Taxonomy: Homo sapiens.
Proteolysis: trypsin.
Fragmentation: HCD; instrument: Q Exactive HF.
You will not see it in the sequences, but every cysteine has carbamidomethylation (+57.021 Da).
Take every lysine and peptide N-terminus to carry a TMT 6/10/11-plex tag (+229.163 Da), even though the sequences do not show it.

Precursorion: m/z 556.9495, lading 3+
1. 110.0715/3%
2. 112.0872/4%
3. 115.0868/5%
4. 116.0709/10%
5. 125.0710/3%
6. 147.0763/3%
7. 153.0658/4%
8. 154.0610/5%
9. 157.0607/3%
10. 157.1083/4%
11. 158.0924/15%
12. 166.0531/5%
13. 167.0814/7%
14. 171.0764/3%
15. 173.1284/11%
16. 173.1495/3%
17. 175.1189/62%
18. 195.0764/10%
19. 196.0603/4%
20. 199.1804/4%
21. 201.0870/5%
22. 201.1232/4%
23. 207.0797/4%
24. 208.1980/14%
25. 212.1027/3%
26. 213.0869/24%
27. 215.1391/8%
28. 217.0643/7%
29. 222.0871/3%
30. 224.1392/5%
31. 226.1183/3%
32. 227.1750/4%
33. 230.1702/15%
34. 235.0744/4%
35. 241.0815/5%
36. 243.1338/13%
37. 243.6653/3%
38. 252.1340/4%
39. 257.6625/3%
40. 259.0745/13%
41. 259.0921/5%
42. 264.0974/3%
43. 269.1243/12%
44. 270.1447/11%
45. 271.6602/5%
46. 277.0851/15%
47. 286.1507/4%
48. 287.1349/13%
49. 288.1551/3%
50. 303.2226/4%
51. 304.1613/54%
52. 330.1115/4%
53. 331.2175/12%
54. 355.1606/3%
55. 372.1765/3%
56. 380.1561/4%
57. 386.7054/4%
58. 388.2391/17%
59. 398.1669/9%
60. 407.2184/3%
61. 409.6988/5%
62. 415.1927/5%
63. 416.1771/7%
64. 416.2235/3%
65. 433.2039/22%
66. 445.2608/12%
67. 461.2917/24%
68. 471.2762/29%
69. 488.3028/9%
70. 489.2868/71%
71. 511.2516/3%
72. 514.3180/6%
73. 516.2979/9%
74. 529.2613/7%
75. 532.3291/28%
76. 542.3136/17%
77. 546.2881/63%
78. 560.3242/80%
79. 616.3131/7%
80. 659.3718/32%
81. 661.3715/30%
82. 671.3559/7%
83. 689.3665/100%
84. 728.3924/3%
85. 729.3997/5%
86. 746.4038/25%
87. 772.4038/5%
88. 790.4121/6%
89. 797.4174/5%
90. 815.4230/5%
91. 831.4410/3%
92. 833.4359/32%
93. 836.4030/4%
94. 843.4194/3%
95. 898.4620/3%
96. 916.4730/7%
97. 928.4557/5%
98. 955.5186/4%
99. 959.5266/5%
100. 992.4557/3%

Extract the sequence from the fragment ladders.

The 3+ precursor at m/z 556.9495 corresponds to a neutral mass of 1667.827 Da.

y ladder (C-terminus first), start = water + proton (19.018):
y1 175.1189: +156.1011 = R
y2 304.1613: +129.0424 = E
y3 433.2039: +129.0426 = E
y4 546.2881: +113.0842 = L/I
y5 659.3718: +113.0837 = L/I
y6 746.4038: +87.0320 = S
y7 833.4359: +87.0321 = S
Going from the last y ion to the whole peptide (MH+): 835.40 = an unassigned stretch

b ladder, starting at 1.007 for a proton, read from the N-terminus:
b1 331.2175: +330.2102 = T with the terminal +229.16
b2 388.2391: +57.0216 = G
b3 489.2868: +101.0477 = T
b4 560.3242: +71.0374 = A
b5 689.3665: +129.0423 = E
b6 836.4030: +147.0365 = M(+15.99)

Peptide matched to the spectrum: TGTAEM[+15.9949]SSILEER, computed mass 1667.824 Da. Note that the steps do not separate L from I.

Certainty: 0.99
Annotated peaks: 112.09 is imm R-NH3; 157.11 is y1-H2O; 158.09 is y1-NH3; 173.13 is int(SI-CO); 175.12 is y1; 199.18 is int(IL-CO); 201.09 is int(AE); 201.12 is int(SI); 207.08 is int(M[+15.9949]S-CO); 215.14 is int(LE-CO); 217.06 is int(M[+15.9949]S-H2O); 227.18 is int(IL); 230.17 is cleaved tag; 235.07 is int(M[+15.9949]S); 241.08 is int(EE-H2O); 243.13 is int(LE); 259.07 is int(EM[+15.9949]-H2O); 259.09 is int(EE); 270.14 is int(SSI-H2O); 277.09 is int(EM[+15.9949]); 286.15 is y2-H2O; 287.13 is y2-NH3; 288.16 is int(SSI); 303.22 is a1; 304.16 is y2; 331.22 is b1; 372.18 is int(LEE); 388.24 is b2; 415.19 is y3-H2O; 416.18 is y3-NH3; 433.20 is y3; 461.29 is a3; 471.28 is b3-H2O; 489.29 is b3; 529.26 is y4-NH3; 532.33 is a4; 542.31 is b4-H2O; 546.29 is y4; 560.32 is b4; 659.37 is y5; 661.37 is a5; 671.36 is b5-H2O; 689.37 is b5; 728.39 is y6-H2O; 746.40 is y6; 772.40 is b6-CH4SO; 815.42 is y7-H2O; 833.44 is y7; 836.40 is b6; 916.47 is y8-CH4SO; 992.46 is b8-H2O